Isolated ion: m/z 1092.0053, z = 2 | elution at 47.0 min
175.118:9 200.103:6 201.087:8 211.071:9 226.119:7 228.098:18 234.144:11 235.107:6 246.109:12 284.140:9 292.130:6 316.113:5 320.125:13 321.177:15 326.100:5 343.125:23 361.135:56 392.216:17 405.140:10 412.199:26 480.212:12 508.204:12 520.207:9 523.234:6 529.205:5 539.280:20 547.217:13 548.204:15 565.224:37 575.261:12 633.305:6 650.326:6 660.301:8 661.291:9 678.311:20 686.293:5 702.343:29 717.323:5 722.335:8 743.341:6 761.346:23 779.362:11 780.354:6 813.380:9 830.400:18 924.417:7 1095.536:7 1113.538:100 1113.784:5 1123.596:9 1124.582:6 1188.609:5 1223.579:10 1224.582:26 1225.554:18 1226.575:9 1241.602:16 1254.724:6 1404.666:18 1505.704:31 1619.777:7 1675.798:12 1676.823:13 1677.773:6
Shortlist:
* (cam)-STDFGLTYQPWQYFASSK	0.75
Observed mass: 2181.996 Da
Explained peaks: {"234.144": "y2 +SK", "321.177": "y3 +S", "392.216": "y4 +A", "539.280": "y5 +F", "702.343": "y6 +Y", "830.400": "y7 +Q", "1113.538": "y9 +PW", "1241.602": "y10 +Q", "1404.666": "y11 +Y", "1505.704": "y12 +T", "1675.798": "y14 +GL", "246.109": "b2 +(cam)-ST", "361.135": "b3 +D", "508.204": "b4 +F", "565.224": "b5 +G", "678.311": "b6 +L", "779.362": "b7 +T", "813.380": "y7-NH3", "1095.536": "y9-H2O", "1223.579": "y10-H2O", "1224.582": "y10-NH3", "228.098": "b2-H2O", "343.125": "b3-H2O", "547.217": "b5-H2O", "660.301": "b6-H2O", "761.346": "b7-H2O", "924.417": "b8-H2O", "480.212": "a4", "226.119": "internal QP", "284.140": "internal PW", "292.130": "internal YQ", "320.125": "internal DFG", "412.199": "internal QPW", "575.261": "internal YQPW", "722.335": "internal PWQYF"}

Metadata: Sample from Sus scrofa domesticus. Proteins were digested with trypsin. Fragment spectra were generated by HCD and measured on Q Exactive HF.